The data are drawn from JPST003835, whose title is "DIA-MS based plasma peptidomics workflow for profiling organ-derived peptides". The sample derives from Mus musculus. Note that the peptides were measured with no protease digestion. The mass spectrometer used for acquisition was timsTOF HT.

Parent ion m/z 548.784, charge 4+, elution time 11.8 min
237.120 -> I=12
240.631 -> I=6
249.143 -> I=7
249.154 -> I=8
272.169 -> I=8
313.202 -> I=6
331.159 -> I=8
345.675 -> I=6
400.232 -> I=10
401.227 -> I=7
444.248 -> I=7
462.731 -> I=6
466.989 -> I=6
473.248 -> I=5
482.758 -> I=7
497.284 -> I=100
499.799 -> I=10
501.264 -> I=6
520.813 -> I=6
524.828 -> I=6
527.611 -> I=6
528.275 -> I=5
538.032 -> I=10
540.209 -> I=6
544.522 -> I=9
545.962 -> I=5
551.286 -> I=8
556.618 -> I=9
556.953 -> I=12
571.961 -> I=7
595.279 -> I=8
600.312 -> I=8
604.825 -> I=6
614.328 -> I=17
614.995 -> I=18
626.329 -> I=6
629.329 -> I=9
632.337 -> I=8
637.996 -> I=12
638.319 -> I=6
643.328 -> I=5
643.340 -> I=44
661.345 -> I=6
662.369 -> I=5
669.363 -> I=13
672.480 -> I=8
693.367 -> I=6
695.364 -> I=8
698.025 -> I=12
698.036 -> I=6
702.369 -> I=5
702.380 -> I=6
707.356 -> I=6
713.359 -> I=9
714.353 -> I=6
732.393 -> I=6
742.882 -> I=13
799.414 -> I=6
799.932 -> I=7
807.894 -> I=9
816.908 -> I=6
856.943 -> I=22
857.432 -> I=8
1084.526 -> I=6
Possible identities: {"TYSKDLFERKPNSEPQPR": "99%"}
Mods: none
Formula: C96H150N28O31
Explained intensity: 49%
Bonds covered: 12 of 17
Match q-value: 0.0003
From protein: Receptor-type tyrosine-protein phosphatase N2 (Ptprn2, P80560)
Taxon: Mus musculus
Observed mass: 2191.107 Da
Order taken from the database: T1-Y2, F7-E8, R9-K10, P11-N12, P17-R18
Matched peaks:
272.17 y2
400.23 y3
497.28 y4
249.14 y4(2+)
626.33 y5
713.36 y6
462.73 y8(2+)
604.83 y10(2+)
742.88 y12(2+)
799.41 y13(2+)
856.94 y14(2+)
614.33 y15(3+)
643.34 y16(3+)
482.76 y16(4+)
240.63 b4(2+)
595.28 b5
345.68 b6-H2O(2+)
237.12 a2
544.52 precursor-NH3(4+)
331.16 SKD internal
444.25 SKDL internal